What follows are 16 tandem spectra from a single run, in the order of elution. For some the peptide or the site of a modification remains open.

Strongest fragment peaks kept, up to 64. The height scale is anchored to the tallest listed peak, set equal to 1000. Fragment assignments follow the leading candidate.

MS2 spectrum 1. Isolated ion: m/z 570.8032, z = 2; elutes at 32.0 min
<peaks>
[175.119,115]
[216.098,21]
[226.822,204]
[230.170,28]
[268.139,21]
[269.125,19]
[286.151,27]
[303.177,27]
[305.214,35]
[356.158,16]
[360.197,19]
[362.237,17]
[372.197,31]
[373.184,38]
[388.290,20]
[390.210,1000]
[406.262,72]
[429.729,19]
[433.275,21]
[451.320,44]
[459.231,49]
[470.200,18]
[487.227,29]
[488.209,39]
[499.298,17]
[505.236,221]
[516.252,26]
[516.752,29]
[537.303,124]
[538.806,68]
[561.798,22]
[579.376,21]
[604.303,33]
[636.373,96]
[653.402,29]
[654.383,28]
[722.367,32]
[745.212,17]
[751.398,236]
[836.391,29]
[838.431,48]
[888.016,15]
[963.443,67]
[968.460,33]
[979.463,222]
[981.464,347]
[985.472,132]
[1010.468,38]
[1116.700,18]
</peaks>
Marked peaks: y(1) +R = 175.119, y(2) +Q = 303.177, y(3) +S = 390.210, y(4) +N[+0.9840] = 505.236, y(5) +V = 604.303, b(1) +[+304.2071]-T = 406.262, b(2) +M = 537.303, b(3) +V = 636.373, b(4) +N[+0.9840] = 751.398, b(5) +S = 838.431, y(2)-NH3 = 286.151, y(3)-H2O = 372.197, y(3)-NH3 = 373.184, y(4)-H2O = 487.227, y(4)-NH3 = 488.209, p-H2O 2+ = 561.798, SQ internal = 216.098, tag ion = 305.214
Rank 1: [+304.2071]-TMVN[+0.9840]SQR (confident)
Intensity explained: 57% | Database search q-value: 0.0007

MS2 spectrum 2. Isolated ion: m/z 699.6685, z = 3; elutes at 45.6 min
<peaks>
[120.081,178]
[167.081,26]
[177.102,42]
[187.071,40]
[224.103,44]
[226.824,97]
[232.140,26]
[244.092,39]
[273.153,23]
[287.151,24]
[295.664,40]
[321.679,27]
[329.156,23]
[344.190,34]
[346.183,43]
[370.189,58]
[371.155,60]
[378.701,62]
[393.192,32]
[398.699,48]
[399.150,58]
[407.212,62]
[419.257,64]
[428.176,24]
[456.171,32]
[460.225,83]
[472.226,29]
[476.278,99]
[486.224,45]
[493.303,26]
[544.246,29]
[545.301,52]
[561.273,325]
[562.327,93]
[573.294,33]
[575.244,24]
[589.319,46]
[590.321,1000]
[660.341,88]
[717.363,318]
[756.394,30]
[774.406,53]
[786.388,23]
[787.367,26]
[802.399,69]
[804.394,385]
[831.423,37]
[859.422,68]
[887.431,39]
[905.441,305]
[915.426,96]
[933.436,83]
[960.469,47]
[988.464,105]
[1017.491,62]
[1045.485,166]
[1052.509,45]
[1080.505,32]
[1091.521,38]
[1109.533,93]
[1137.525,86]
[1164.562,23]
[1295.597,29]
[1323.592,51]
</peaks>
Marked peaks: y(2) +GR = 232.140, y(3) +N = 346.183, y(4) +N = 460.225, y(5) +T = 561.273, y(6) +V = 660.341, y(7) +G = 717.363, y(8) +S = 804.394, y(9) +T = 905.441, y(10) +F = 1052.509, y(11) +G = 1109.533, y(13) +GE = 1295.597, b(1) +[+304.2071]-N = 419.257, b(2) +G = 476.278, b(3) +N = 590.321, b(5) +PS[+27.9949] = 802.399, b(6) +G = 859.422, b(7) +E = 988.464, b(8) +G = 1045.485, y(3)-NH3 = 329.156, y(5)-NH3 = 544.246, y(8)-H2O = 786.388, y(8)-NH3 = 787.367, y(9)-H2O = 887.431, y(11)-H2O = 1091.521, b(3)-NH3 = 573.294, a(3) = 562.327, a(5) = 774.406, a(6) = 831.423, a(7) = 960.469, a(8) = 1017.491, GE internal = 187.071, GEG internal = 244.092, PS[+27.9949]GE internal = 399.150, PS[+27.9949]GEG internal = 456.171, imm. F = 120.081
Rank 1: [+304.2071]-NGNPS[+27.9949]GEGFTSGVTNNGR (possible); [+304.2071]-NGNPSGEGFT[+27.9949]SGVTNNGR (unlikely)

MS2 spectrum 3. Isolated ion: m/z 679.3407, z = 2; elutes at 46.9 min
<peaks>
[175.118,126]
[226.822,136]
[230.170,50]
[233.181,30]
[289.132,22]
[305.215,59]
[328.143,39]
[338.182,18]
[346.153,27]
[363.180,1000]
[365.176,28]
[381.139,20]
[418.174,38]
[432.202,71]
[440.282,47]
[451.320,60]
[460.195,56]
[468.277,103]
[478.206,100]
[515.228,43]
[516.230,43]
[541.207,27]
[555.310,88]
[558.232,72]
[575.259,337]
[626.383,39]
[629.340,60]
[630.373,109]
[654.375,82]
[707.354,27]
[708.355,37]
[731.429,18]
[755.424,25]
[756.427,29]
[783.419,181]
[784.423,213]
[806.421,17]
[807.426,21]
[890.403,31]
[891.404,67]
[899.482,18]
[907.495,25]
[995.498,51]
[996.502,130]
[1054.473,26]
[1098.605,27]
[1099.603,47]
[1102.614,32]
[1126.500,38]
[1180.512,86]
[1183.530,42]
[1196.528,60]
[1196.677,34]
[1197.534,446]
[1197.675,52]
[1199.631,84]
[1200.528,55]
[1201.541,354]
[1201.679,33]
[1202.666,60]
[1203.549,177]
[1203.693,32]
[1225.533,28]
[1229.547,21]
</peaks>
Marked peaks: y(1) +R = 175.118, y(3) +GM = 363.180, y(4) +N[+0.9840] = 478.206, y(5) +P = 575.259, y(8) +SVE = 890.403, b(1) +[+304.2071]-Y = 468.277, b(2) +S = 555.310, b(3) +V = 654.375, b(4) +E = 783.419, b(6) +PN[+0.9840] = 995.498, y(2)-NH3 = 289.132, y(3)-NH3 = 346.153, y(4)-H2O = 460.195, y(5)-NH3 = 558.232, a(1) = 440.282, a(3) = 626.383, a(4) = 755.424, tag ion = 305.215
Rank 1: [+304.2071]-YSVEPN[+0.9840]GMR (confident)
Intensity explained: 44% | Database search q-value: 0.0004

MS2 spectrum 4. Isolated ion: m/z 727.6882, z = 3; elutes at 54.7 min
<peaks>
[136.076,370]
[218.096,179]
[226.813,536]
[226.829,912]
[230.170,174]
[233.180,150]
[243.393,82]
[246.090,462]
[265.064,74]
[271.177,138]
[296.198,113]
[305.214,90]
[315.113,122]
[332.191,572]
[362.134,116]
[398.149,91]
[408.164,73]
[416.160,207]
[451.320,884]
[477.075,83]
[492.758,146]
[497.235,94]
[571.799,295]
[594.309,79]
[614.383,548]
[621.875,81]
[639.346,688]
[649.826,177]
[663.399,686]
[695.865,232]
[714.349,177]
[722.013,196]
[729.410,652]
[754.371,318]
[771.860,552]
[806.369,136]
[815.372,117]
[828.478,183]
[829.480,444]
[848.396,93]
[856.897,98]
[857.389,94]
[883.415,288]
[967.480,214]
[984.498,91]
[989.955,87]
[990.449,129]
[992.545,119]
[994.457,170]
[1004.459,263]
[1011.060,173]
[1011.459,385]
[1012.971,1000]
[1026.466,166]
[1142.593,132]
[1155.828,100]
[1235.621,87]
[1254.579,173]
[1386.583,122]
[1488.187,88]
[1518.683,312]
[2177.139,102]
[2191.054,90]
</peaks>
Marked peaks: y(5) = 639.346, y(6) +D = 754.371, y(7) +E = 883.415, y(10) +GWQ = 1254.579, y(12) +TY = 1518.683, b(3) 2+ +[+304.2071]-RSD = 332.191, b(6) +TYG = 984.498, b(6) 2+ = 492.758, b(8) 2+ +WQ = 649.826, b(9) 2+ +E = 714.349, b(10) 2+ +D = 771.860, b(11) 2+ +S = 815.372, y(2)-NH3 = 271.177, y(8)-NH3 = 994.457, y(8)-H2O 2+ = 497.235, b(6)-NH3 = 967.480, b(11)-H2O 2+ = 806.369, b(12)-H2O 2+ = 856.897, b(12)-NH3 2+ = 857.389, p-NH3 3+ = 722.013, imm. Y = 136.076, tag ion = 305.214
Rank 1: [+304.2071]-RSDTYGWQEDSTYIR (confident)
Intensity explained: 33% | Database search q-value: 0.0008

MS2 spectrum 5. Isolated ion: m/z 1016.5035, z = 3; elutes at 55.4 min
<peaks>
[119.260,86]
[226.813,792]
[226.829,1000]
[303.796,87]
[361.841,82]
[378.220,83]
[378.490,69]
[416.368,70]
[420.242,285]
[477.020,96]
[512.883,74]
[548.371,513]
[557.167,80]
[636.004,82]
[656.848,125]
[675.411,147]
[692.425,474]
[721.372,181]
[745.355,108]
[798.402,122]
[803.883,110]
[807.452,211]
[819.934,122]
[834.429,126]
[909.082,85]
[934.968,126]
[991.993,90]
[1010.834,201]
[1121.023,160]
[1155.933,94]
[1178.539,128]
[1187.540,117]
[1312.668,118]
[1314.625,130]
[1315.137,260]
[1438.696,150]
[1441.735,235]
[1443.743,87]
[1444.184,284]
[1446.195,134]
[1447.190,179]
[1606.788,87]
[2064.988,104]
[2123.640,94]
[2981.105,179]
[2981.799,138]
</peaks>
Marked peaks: y(2) +PK[+304.2071] = 548.371, y(4) +GS = 692.425, y(5) +N[+0.9840] = 807.452, y(14) 2+ = 803.883, y(23) 2+ = 1314.625, b(1) +[+304.2071]-D = 420.242, b(3) +VR = 675.411, b(9) 2+ = 656.848, b(10) +E = 1441.735, b(10) 2+ = 721.372, b(12) 2+ +PG = 798.402, b(19) 2+ = 1121.023, b(20) 2+ +N[+0.9840] = 1178.539, b(4)-NH3 2+ = 378.220, p-NH3 3+ = 1010.834, y(23) 2+ M+1 = 1315.137
Rank 1: [+304.2071]-DVRPPAGWEEPGASNNSGDN[+0.9840]GSPK[+304.2071] (probable)
Intensity explained: 41%

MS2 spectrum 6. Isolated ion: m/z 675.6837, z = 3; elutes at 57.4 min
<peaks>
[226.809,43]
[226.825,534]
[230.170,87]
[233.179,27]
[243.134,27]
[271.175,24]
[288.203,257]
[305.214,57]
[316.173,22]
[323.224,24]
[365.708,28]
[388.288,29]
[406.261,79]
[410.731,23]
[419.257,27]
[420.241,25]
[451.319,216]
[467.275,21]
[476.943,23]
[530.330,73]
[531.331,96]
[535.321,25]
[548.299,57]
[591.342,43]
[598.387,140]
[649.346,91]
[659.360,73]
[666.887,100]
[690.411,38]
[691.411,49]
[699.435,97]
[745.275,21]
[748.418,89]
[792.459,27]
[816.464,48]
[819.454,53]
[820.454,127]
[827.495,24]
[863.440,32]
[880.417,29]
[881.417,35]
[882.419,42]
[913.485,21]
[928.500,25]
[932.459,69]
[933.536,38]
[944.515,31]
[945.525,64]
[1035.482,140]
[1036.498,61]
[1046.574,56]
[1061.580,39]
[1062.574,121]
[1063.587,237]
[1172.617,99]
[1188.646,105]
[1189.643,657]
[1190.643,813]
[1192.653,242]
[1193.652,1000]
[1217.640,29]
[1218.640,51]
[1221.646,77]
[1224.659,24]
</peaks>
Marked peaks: y(1) +K[+304.2071] = 451.319, y(2) +F = 598.387, y(3) +T = 699.435, y(4) +Q = 827.495, b(1) +[+304.2071]-N = 419.257, b(2) +E = 548.299, b(3) +T = 649.346, b(4) +V = 748.418, b(5) +D = 863.440, b(7) +GD = 1035.482, tag ion = 305.214
Rank 1: [+304.2071]-NETVDGDYQTFK[+304.2071] (probable)
Intensity explained: 14% | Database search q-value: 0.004

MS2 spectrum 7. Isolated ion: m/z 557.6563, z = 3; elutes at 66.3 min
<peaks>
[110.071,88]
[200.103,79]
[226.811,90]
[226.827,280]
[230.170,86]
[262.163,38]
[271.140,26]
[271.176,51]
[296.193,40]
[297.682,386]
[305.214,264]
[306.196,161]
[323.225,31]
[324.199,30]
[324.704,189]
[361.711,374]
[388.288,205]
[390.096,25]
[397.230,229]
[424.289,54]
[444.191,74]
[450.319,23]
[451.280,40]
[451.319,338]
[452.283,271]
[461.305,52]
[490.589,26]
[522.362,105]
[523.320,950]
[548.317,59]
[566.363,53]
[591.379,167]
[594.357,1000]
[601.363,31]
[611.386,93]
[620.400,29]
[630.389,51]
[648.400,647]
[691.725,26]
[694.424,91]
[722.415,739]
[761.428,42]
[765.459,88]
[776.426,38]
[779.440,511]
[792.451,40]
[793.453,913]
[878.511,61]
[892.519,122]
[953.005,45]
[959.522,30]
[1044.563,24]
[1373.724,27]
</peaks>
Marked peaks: y(1) +K[+304.2071] = 451.319, y(2) +A = 522.362, y(3) +S[-18.0106] = 591.379, y(3) 2+ = 296.193, y(4) +G = 648.400, y(4) 2+ = 324.704, y(5) +M = 779.440, y(6) +V = 878.511, b(1) +[+304.2071]-F = 452.283, b(2) +A = 523.320, b(3) +A = 594.357, b(4) +Q = 722.415, b(5) +A = 793.453, b(6) +V = 892.519, y(4)-H2O = 630.389, y(5)-H2O = 761.428, b(5)-NH3 = 776.426, a(1) = 424.289, a(3) = 566.363, a(4) = 694.424, a(5) = 765.459, AQ internal = 200.103, AAQ internal = 271.140, tag ion = 305.214
Rank 1: [+304.2071]-FAAQAVMGS[-18.0106]AK[+304.2071] (probable)
Intensity explained: 72% | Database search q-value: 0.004

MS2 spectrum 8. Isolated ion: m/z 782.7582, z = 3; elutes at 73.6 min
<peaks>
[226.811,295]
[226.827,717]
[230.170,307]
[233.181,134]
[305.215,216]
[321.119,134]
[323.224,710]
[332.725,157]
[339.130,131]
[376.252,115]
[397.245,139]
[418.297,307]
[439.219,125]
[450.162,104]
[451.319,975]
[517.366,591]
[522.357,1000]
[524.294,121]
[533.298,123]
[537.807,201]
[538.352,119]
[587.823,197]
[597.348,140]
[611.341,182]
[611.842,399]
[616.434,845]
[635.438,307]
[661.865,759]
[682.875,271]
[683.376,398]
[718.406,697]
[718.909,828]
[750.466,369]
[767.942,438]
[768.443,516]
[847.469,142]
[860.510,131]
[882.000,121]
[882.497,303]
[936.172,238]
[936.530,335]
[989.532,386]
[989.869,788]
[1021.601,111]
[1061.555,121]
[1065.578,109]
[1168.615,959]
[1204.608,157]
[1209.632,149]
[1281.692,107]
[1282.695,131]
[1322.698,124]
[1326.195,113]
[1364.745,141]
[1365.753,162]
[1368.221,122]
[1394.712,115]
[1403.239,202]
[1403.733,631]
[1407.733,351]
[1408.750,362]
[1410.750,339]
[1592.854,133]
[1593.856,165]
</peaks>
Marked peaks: y(1) +K[+304.2071] = 451.319, y(2) +A = 522.357, y(3) +L = 635.438, y(4) +D = 750.466, y(6) +GE = 936.530, y(7) +E = 1065.578, b(1) +[+304.2071]-I = 418.297, b(2) +V = 517.366, b(3) +V = 616.434, b(5) +ED = 860.510, b(9) = 1168.615, b(10) +I = 1281.692, b(11) +E = 1410.750, tag ion = 305.215, b(10) M+1 = 1282.695
Rank 1: [+304.2071]-IVVEDN[-17.0265]GPGIEGEDLAK[+304.2071] (likely)

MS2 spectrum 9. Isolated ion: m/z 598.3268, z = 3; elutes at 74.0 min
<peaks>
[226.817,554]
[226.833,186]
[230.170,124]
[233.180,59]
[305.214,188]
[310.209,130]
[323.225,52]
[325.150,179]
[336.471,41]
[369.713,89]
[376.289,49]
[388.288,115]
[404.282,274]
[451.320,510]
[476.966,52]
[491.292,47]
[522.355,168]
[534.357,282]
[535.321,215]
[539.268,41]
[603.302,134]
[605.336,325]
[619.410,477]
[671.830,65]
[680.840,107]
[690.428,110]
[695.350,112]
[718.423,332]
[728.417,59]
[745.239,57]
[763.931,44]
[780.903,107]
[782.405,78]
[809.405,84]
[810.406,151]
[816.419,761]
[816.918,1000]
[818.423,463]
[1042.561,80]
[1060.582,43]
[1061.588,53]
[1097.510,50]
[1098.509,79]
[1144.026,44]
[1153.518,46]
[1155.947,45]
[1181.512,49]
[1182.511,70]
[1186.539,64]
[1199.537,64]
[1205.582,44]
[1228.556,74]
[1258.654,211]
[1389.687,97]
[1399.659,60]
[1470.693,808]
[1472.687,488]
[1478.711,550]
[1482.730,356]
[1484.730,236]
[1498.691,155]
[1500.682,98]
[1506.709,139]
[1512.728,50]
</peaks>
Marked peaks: y(1) +K[+304.2071] = 451.320, y(7) = 1258.654, y(8) +M = 1389.687, y(8) 2+ = 695.350, b(1) +[+304.2071]-V = 404.282, b(2) +M = 535.321, b(7) = 1205.582, b(8) 2+ +H = 671.830, a(1) = 376.289, tag ion = 305.214
Rank 1: [+304.2071]-VMPFFEQHK[+304.2071] plus a sodium ion in place of a proton (+21.982 Da), site not determined (unlikely)

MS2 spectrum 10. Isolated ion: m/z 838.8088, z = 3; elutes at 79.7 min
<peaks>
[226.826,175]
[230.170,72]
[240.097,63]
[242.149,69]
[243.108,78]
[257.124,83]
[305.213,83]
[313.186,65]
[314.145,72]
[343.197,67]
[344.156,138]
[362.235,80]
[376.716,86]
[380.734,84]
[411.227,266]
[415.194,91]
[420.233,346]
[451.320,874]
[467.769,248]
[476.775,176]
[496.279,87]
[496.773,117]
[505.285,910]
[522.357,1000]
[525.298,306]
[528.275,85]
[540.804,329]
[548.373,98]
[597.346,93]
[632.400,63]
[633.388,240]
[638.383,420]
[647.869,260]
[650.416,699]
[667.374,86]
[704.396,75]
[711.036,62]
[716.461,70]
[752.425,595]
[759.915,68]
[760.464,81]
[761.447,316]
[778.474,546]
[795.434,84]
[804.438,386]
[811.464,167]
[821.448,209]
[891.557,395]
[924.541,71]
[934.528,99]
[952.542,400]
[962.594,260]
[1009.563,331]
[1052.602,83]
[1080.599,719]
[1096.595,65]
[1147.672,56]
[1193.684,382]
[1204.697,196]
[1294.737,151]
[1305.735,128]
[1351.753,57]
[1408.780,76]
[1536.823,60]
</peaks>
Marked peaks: -
Rank 1: no confident match

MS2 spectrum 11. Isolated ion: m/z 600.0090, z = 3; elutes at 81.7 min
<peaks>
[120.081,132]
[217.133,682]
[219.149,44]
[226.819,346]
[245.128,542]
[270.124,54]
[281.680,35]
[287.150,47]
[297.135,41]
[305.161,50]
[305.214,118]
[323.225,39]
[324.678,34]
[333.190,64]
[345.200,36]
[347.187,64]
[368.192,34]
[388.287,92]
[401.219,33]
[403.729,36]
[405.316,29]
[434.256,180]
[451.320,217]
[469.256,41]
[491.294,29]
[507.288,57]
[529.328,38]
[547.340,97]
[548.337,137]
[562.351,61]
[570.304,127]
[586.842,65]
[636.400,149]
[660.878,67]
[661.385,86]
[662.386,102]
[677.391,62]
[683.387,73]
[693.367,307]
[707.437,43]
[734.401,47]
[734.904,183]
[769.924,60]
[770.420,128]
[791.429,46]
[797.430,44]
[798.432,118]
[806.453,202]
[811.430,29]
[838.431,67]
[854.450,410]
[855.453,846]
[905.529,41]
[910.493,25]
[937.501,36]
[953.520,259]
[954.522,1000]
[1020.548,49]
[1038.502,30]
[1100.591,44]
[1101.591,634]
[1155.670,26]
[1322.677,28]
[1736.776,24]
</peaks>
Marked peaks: y(1) +K[+304.2071] = 451.320, y(3) +GQ = 636.400, y(4) +A = 707.437, b(1) +[+304.2071]-W[+15.9949] = 507.288, b(2) +W = 693.367, b(3) +I = 806.453, b(4) +V = 905.529, b(5) +D = 1020.548, y(2)-NH3 = 562.351, y(2)-NH3 2+ = 281.680, tag ion = 305.214
Rank 1: [+304.2071]-W[+15.9949]WIVDAAGQK[+304.2071] (unlikely); [+304.2071]-WW[+15.9949]IVDAAGQK[+304.2071] (unlikely)

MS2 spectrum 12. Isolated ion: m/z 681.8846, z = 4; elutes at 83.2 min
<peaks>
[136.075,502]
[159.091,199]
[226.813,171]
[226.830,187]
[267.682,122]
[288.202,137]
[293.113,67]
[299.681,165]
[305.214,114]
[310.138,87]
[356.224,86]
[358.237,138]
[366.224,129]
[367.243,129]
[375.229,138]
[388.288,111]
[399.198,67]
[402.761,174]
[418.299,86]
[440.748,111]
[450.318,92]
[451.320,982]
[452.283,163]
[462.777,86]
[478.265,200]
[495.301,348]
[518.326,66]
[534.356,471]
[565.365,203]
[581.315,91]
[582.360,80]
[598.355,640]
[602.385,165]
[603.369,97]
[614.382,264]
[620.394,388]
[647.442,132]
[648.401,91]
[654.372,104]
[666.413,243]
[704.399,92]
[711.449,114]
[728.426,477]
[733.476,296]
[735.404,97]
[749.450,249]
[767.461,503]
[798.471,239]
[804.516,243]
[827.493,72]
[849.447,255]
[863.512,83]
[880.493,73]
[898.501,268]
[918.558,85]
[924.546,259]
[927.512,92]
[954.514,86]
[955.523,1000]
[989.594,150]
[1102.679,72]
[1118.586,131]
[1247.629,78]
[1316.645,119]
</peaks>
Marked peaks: y(1) +K[+304.2071] = 451.320, y(2) +Y = 614.382, y(3) +N = 728.426, y(4) +V = 827.493, y(5) +P = 924.546, y(5) 2+ = 462.777, b(1) +[+304.2071]-L = 418.299, b(3) +TT = 620.394, b(4) +I = 733.476, b(5) +A = 804.516, b(6) +N = 918.558, b(7) +A = 989.594, b(8) +L = 1102.679, b(3)-H2O = 602.385, LGNN internal = 399.198, imm. Y = 136.075, tag ion = 305.214
Rank 1: [+304.2071]-LTTIANALGNNIN[+0.9840]GQPVNYK[+304.2071] (possible); [+304.2071]-LTTIANALGNN[+0.9840]INGQPVNYK[+304.2071] (unlikely); [+304.2071]-LTTIANALGN[+0.9840]NINGQPVNYK[+304.2071] (unlikely)

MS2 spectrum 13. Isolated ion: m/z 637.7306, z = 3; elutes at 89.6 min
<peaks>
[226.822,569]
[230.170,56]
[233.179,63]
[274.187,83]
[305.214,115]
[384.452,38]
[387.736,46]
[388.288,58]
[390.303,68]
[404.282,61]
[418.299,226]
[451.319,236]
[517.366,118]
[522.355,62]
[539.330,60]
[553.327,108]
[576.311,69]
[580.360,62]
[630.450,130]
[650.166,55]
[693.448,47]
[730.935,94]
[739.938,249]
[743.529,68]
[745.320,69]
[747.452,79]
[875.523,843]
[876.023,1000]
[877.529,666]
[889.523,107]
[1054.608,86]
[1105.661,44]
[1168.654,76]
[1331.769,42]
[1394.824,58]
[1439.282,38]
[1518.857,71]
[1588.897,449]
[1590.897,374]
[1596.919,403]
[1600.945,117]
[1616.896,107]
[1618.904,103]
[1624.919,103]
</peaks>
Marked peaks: y(1) +K[+304.2071] = 451.319, y(2) +E = 580.360, y(3) +L = 693.448, y(6) +PE[+21.9819]L = 1054.608, y(7) +N = 1168.654, y(9) +LI = 1394.824, y(10) 2+ +V = 747.452, b(1) +[+304.2071]-L = 418.299, b(2) +V = 517.366, b(3) +L = 630.450, b(4) +I = 743.529, b(7) +NPE[+21.9819] = 1105.661, y(7)-NH3 2+ = 576.311, a(1) = 390.303, tag ion = 305.214
Rank 1: [+304.2071]-LVLINPELLEK[+304.2071], carrying a sodium ion in place of a proton (+21.982 Da) at an undetermined site (probable)

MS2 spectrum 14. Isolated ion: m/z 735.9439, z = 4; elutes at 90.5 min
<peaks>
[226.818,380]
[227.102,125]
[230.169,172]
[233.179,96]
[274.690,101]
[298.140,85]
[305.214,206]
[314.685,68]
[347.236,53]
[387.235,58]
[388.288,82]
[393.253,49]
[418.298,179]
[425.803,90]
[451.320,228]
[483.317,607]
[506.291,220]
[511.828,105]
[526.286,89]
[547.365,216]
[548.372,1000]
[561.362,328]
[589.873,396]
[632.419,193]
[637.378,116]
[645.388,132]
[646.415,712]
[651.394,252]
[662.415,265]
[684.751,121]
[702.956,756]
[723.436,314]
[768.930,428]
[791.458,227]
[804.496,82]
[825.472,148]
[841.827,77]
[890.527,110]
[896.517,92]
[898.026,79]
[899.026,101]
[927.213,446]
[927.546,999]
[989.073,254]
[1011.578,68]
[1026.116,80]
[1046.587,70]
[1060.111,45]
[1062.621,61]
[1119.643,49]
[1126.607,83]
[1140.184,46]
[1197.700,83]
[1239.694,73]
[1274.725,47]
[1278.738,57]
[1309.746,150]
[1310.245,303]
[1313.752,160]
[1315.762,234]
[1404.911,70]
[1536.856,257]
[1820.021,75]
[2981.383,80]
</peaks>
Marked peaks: -
Rank 1: no peptide assigned

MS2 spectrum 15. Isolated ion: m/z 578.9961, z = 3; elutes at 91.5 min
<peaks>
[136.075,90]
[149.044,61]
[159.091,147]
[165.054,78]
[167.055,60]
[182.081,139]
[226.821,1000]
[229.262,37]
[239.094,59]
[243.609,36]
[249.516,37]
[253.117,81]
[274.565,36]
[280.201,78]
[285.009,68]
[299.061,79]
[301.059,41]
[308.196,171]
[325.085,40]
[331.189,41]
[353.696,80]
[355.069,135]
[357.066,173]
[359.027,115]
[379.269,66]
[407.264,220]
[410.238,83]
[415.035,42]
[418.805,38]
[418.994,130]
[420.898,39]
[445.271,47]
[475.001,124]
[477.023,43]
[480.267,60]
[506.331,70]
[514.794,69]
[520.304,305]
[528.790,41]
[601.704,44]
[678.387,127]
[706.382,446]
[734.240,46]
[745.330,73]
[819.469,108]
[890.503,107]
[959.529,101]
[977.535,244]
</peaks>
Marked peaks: y(1) +Y = 182.081, y(2) +A = 253.117, b(2) +[+304.2071]-TN = 520.304, b(3) +W = 706.382, b(4) +L = 819.469, b(5) +A = 890.503, b(6) +S = 977.535, b(6)-H2O = 959.529, a(3) = 678.387, PPL internal = 308.196, PPLV internal = 407.264, PPLVV internal = 506.331, imm. Y = 136.075, imm. W = 159.091
Rank 1: [+304.2071]-TNWLASPPLVVAY (confident)
Intensity explained: 42% | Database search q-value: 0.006

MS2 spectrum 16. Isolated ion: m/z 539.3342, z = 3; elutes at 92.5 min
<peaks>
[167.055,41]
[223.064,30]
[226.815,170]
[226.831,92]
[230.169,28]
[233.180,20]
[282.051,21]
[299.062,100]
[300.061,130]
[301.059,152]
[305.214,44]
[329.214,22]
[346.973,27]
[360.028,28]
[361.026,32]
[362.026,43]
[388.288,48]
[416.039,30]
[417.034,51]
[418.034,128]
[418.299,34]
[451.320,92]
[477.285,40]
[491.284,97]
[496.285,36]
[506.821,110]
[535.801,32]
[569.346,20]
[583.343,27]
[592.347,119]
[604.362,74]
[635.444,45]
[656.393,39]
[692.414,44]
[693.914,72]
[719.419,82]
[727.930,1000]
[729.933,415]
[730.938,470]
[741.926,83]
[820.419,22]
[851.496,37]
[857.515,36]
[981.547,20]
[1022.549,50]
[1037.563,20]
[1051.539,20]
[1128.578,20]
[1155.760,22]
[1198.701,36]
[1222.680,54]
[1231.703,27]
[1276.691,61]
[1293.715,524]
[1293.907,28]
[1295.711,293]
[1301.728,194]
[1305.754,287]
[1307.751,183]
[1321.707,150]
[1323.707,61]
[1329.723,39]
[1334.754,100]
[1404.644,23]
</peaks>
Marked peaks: -
Rank 1: no confident match

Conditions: The enzyme used for digestion was trypsin. The instrument in this experiment was Orbitrap Fusion Lumos.